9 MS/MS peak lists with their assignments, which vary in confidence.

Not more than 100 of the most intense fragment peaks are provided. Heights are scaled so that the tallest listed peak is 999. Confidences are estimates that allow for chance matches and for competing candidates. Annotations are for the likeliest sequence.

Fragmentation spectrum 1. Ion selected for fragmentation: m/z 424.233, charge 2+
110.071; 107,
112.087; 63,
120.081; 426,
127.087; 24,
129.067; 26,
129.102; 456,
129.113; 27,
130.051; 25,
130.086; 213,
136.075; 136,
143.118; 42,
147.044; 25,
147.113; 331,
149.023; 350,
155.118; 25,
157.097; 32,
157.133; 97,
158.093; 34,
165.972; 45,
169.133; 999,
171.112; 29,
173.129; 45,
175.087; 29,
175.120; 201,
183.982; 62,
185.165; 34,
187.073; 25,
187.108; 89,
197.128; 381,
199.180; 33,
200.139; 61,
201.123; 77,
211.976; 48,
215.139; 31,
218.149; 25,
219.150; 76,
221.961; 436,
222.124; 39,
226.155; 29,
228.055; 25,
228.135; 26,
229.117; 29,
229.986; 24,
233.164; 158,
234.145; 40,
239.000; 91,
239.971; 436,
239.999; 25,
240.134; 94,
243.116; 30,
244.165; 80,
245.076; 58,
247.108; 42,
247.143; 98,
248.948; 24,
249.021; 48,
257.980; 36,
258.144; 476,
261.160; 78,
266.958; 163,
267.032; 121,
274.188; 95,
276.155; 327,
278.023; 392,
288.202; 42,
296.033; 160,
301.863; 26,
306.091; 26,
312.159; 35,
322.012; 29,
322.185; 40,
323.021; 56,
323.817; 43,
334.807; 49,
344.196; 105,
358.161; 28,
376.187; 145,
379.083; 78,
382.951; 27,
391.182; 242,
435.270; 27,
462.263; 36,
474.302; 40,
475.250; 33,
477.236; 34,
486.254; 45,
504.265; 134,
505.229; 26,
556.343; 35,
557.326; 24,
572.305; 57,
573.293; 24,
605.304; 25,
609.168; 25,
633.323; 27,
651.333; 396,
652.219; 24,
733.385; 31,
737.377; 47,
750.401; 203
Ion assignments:
ion	m/z
y1	147.113
y2	276.155
y3	391.182
y4	504.265
y5	651.333
y6	750.401
b2	197.128
b3	344.196
b5	572.305
y1-H2O	129.102
y1-NH3	130.086
y2-H2O	258.144
y4-H2O	486.254
y5-H2O	633.323
a2	169.133
int(LD-CO)	201.123
int(VF-CO)	219.150
int(LD)	229.117
int(FL-CO)	233.164
int(DE)	245.076
int(VF)	247.143
int(FL)	261.160
int(LDE)	358.161
int(FLD)	376.187
int(FLDE)	505.229
F immonium	120.081
Ranked matches:
1. PVFLDEK [confident]
Modifications: none
Cleavages seen: 6 of 6
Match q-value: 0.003

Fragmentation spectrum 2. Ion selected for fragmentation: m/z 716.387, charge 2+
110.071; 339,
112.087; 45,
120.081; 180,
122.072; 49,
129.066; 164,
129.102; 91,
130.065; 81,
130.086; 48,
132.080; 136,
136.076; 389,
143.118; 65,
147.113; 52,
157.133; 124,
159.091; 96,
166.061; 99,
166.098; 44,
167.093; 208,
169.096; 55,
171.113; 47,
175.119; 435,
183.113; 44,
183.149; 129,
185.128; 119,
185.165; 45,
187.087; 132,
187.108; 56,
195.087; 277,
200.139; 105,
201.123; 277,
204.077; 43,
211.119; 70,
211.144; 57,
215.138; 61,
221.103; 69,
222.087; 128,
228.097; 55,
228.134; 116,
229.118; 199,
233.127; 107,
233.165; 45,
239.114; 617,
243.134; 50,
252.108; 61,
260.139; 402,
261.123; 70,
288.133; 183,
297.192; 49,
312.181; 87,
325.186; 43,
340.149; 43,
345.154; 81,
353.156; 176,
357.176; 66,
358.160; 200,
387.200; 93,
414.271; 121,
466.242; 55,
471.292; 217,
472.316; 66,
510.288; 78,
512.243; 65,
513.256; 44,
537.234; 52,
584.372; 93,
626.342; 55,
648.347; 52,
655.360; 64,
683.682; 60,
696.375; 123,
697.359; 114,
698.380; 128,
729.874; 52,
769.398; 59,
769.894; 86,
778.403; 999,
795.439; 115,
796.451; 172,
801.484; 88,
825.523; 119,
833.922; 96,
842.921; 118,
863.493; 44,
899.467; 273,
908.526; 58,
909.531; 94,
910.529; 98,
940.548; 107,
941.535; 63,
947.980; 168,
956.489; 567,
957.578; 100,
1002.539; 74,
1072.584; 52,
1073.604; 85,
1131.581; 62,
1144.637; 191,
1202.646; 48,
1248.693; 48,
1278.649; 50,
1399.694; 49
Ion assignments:
ion	m/z
y1	147.113
y4	414.271
y5	471.292
y6	584.372
y9	825.523
y10	940.548
y12	1144.637
b2	288.133
b3	345.154
y1-H2O	129.102
y1-NH3	130.086
a2	260.139
F immonium	120.081
W immonium	159.091
Ranked matches:
1. TWGFN[Deamidated]GALLGPAVK [fairly confident]
Modifications: deamidation on N5
Cleavages seen: 8 of 13
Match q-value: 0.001

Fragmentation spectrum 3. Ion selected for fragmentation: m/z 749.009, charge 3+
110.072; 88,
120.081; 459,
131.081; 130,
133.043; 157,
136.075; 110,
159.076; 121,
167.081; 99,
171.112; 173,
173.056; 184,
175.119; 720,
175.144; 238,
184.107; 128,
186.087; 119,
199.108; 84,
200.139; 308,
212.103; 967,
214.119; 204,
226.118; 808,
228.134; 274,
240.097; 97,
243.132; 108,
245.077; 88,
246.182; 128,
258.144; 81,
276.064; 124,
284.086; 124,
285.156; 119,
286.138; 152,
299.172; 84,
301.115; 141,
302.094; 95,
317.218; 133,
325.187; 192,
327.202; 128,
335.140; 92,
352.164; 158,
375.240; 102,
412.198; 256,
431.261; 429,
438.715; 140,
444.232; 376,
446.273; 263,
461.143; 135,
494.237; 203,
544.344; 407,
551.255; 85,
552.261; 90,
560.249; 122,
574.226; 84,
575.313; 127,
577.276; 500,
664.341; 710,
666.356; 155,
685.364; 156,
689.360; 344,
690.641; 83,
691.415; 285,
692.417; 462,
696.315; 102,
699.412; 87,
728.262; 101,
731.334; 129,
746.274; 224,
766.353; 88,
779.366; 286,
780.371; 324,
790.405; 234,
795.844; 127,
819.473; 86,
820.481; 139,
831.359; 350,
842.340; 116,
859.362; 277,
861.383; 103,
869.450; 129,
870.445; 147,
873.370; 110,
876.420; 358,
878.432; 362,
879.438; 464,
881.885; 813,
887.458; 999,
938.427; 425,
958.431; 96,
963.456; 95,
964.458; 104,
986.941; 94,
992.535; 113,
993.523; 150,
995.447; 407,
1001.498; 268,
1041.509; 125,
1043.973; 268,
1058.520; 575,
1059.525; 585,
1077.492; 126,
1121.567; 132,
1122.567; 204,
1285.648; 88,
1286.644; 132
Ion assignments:
ion	m/z
y1	175.119
y4	494.237
y6	664.341
y7	779.366
y8	876.420
y8^2+	438.715
y9	963.456
y10	1077.492
y14^2+	795.844
y15^2+	831.359
y16^2+	881.885
y17^2+	938.427
y18^2+	995.447
y19^2+	1043.973
y19^3+	696.315
b2	159.076
y16-NH3^2+	873.370
y18-NH3^2+	986.941
b4-H2O	352.164
a2	131.081
a3	228.134
int(DGL)	286.138
int(PNI)	325.187
F immonium	120.081
y9 isotope	964.458
Ranked matches:
1. GTPNITAENTFNSPDGLGFDR with a sodium ion in place of a proton (+21.982 Da) (unlocalised) [fairly confident]

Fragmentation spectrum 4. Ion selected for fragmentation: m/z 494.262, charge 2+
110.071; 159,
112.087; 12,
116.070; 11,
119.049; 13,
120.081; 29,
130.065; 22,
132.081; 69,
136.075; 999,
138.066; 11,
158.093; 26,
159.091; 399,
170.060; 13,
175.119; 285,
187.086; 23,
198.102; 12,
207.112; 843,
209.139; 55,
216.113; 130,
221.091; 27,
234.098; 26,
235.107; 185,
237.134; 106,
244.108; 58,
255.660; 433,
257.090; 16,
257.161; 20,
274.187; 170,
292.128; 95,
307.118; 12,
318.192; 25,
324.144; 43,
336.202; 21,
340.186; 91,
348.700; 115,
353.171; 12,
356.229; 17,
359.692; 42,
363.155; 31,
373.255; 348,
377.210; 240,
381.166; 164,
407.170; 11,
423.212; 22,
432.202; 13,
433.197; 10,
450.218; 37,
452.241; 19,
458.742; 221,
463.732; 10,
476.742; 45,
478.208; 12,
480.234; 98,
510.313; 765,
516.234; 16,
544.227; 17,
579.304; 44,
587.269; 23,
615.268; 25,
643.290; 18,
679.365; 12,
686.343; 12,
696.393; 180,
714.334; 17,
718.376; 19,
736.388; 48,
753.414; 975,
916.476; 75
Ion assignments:
ion	m/z
y1	175.119
y2	274.187
y3	373.255
y4	510.313
y4^2+	255.660
y5	696.393
y5^2+	348.700
y6	753.414
y6^2+	377.210
y7	916.476
y7^2+	458.742
b2	235.107
b3	292.128
b4	478.208
b5	615.268
b6	714.334
y1-NH3	158.093
y2-NH3	257.161
y3-NH3	356.229
y5-NH3	679.365
y5-NH3^2+	340.186
y6-NH3	736.388
a2	207.112
a5	587.269
a6	686.343
int(HV-CO)	209.139
int(GW-CO)	216.113
int(YG)	221.091
int(HV)	237.134
int(GW)	244.108
int(WH)	324.144
int(HVV)	336.202
int(GWH)	381.166
int(YGW)	407.170
int(WHV)	423.212
int(GWHV)	480.234
int(YGWH)	544.227
H immonium	110.071
R-NH3 immonium	112.087
Y immonium	136.075
W immonium	159.091
Ranked matches:
1. AYGWHVVR [confident]
Modifications: none
Cleavages seen: 7 of 7
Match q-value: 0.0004

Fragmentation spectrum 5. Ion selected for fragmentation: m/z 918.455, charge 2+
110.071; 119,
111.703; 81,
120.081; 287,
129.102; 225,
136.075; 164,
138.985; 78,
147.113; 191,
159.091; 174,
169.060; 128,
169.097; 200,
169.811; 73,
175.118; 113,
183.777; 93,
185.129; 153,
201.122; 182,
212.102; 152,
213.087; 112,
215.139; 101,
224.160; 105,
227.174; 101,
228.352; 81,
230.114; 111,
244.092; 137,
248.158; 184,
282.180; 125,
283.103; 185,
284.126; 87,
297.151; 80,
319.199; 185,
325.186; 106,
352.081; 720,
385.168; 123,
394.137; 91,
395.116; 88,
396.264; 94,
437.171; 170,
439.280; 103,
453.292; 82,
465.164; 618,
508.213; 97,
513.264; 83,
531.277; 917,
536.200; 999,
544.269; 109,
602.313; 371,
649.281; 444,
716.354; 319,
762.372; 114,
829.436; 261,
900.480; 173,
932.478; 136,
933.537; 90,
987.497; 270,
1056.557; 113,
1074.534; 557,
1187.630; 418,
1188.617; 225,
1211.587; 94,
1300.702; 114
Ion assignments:
ion	m/z
y1	147.113
y2	248.158
y3	319.199
y5	531.277
y6	602.313
y7	716.354
y8	829.436
y9	900.480
y10	987.497
y11	1074.534
y12	1187.630
y13	1300.702
b3	352.081
b4	465.164
b5	536.200
b6	649.281
b7	762.372
y1-H2O	129.102
y5-H2O	513.264
a4	437.171
int(AP)	169.097
int(LA)	185.129
int(LS)	201.122
int(PD)	213.087
int(LL)	227.174
int(APD)	284.126
int(PDAT)	385.168
Ranked matches:
1. C[Trioxidation]AELALLSSALNAPDATK [fairly confident]
Modifications: trioxidation on C1
Cleavages seen: 14 of 17
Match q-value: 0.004

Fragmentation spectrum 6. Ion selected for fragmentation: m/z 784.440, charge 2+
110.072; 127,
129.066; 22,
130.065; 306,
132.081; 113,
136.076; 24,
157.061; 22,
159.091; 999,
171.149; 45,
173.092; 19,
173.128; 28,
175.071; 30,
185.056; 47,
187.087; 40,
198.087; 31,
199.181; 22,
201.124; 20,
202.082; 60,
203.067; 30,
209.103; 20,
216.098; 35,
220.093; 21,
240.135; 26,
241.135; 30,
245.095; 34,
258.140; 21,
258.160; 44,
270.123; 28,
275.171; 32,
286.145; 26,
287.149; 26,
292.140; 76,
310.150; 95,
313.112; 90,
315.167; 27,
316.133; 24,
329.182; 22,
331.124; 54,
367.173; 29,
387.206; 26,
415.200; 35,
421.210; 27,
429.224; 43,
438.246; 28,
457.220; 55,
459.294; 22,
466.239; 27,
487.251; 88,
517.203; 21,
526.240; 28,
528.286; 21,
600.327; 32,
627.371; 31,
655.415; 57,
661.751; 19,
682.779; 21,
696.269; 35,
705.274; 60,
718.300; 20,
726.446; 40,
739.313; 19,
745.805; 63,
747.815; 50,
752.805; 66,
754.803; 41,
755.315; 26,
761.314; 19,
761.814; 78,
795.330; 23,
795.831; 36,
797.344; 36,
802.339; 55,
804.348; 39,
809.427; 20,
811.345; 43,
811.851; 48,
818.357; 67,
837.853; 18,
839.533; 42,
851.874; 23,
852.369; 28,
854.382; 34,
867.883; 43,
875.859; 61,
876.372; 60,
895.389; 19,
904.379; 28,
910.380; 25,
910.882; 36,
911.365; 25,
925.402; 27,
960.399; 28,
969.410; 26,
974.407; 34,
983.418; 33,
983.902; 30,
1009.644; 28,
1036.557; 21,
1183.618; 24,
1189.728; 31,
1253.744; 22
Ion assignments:
ion	m/z
y2	275.171
y4	459.294
y6	655.415
y7	726.446
y8	839.533
y10	1009.644
y12	1253.744
y12^2+	627.371
b2	202.082
b3	315.167
y3-NH3	329.182
y12-CH4SO	1189.728
b2-NH3	185.056
Ranked matches:
1. NSLPM[Oxidation]AVIAPVLAQK [tentative]

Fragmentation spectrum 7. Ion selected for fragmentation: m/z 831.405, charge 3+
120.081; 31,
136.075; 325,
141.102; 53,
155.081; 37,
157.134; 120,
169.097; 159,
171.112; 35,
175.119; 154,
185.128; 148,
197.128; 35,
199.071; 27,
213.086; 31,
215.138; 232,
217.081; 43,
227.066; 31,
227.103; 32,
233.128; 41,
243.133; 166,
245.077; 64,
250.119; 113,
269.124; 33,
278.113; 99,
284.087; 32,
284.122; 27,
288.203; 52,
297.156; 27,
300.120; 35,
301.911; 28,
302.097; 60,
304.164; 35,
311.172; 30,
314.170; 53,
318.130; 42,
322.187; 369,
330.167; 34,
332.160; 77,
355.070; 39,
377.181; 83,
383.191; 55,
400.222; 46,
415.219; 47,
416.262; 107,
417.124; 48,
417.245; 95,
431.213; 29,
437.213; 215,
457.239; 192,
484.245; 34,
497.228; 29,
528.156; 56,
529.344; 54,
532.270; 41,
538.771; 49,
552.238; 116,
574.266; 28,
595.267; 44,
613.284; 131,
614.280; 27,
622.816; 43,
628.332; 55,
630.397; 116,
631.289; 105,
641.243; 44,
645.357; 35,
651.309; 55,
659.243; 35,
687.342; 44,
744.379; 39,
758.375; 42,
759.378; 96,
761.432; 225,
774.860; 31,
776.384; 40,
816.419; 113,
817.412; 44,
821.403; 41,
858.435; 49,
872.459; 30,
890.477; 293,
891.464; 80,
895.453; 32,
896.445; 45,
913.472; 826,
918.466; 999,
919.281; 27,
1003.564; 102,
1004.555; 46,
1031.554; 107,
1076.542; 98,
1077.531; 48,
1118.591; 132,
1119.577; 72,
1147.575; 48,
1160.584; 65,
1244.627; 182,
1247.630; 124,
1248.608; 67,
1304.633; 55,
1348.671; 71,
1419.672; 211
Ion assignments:
ion	m/z
y1	175.119
y2	304.164
y3	417.245
y4	532.270
y5	645.357
y7	816.419
y8	913.472
y8^2+	457.239
y9	1076.542
y9^2+	538.771
y10	1147.575
y11	1244.627
y11^2+	622.816
y12^2+	687.342
b2	278.113
b3	377.181
y3-NH3	400.222
y5-NH3	628.332
y8-H2O	895.453
y8-NH3	896.445
b5-H2O	574.266
b7-H2O	758.375
b8-NH3	858.435
a2	250.119
int(PGN)	269.124
int(PAY)	332.160
Y immonium	136.075
Ranked matches:
1. NYVNTIAVEDEPAYPGNLDLER [confident]
Modifications: none
Cleavages seen: 13 of 21
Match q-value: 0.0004

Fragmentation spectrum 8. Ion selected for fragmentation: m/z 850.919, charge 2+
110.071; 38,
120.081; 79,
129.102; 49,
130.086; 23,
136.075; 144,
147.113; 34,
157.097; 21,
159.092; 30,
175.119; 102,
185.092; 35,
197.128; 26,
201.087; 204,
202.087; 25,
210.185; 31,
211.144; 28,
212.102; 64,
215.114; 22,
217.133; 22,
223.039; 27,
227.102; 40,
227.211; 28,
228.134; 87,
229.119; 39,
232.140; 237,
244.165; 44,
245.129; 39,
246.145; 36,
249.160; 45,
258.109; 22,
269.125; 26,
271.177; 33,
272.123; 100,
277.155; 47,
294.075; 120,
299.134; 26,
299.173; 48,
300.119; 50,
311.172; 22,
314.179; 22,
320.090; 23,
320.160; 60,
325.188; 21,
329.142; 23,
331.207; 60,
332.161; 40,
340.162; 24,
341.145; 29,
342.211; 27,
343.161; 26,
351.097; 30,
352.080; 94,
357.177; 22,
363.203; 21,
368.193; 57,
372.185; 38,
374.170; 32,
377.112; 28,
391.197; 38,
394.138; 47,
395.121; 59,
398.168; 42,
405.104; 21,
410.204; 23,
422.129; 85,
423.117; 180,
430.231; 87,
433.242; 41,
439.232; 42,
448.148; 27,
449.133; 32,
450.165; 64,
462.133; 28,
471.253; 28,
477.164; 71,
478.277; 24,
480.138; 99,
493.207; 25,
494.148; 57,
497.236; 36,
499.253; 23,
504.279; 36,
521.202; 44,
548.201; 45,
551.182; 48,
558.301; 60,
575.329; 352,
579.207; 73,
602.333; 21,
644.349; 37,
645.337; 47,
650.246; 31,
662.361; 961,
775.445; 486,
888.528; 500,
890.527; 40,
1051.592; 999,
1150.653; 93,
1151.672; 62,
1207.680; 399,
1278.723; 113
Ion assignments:
ion	m/z
y1	175.119
y2	232.140
y3	331.207
y4	478.277
y5	575.329
y6	662.361
y7	775.445
y8	888.528
y9	1051.592
y10	1150.653
y11	1207.680
y12	1278.723
b2	223.039
b3	294.075
b4	423.117
b6	551.182
b7	650.246
y2-NH3	215.114
y3-NH3	314.179
y5-NH3	558.301
y6-H2O	644.349
y6-NH3	645.337
b4-H2O	405.104
a4	395.121
int(GV-CO)	129.102
int(GV)	157.097
int(SP)	185.092
int(AE)	201.087
int(PF-CO)	217.133
int(AGV)	228.134
int(PF)	245.129
int(YL-CO)	249.160
int(EAG)	258.109
int(AEA)	272.123
int(YL)	277.155
int(GVY)	320.160
int(AEAG)	329.142
int(SPF)	332.161
int(C[Trioxidation]AE)	352.080
int(EAGV)	357.177
int(AGVY)	391.197
int(GVYL)	433.242
F immonium	120.081
Y immonium	136.075
Ranked matches:
1. AC[Trioxidation]AEAGVYLISPFVGR [fairly confident]
Modifications: trioxidation on C2
Cleavages seen: 14 of 15
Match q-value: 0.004

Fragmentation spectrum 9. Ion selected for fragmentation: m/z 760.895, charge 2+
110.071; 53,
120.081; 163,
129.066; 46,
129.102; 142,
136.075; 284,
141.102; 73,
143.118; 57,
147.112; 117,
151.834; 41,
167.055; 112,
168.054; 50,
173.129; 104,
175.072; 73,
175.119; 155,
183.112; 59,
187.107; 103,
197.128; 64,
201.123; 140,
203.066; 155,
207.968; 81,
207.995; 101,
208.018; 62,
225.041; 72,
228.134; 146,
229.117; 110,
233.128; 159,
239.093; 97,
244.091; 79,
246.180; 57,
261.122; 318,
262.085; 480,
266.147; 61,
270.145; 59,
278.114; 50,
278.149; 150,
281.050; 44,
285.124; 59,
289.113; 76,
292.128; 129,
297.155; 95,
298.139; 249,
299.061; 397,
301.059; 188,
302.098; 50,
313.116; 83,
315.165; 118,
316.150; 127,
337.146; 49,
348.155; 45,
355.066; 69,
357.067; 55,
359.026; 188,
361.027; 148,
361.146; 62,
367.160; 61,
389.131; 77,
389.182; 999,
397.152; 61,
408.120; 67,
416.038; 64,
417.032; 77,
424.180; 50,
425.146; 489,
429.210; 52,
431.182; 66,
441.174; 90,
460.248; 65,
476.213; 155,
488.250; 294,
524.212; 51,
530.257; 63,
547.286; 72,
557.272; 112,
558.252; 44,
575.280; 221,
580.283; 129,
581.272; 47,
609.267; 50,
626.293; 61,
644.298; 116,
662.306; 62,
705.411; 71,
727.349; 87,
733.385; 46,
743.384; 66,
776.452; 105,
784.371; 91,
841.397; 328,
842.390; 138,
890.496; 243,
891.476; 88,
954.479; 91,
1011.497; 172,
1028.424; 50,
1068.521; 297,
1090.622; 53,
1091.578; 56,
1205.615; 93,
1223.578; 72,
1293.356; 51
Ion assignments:
ion	m/z
y1	147.112
y2	246.180
y7	705.411
y8	776.452
y9	890.496
y11	1090.622
y12	1205.615
b2	203.066
b3	316.150
b4	431.182
y1-H2O	129.102
b3-H2O	298.139
a2	175.072
Ranked matches:
1. DSLDSINATSSAIVK [fairly confident]
Modifications: none
Cleavages seen: 8 of 14
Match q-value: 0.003

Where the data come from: Digest: trypsin. MS instrument: Q Exactive | fragmentation: HCD.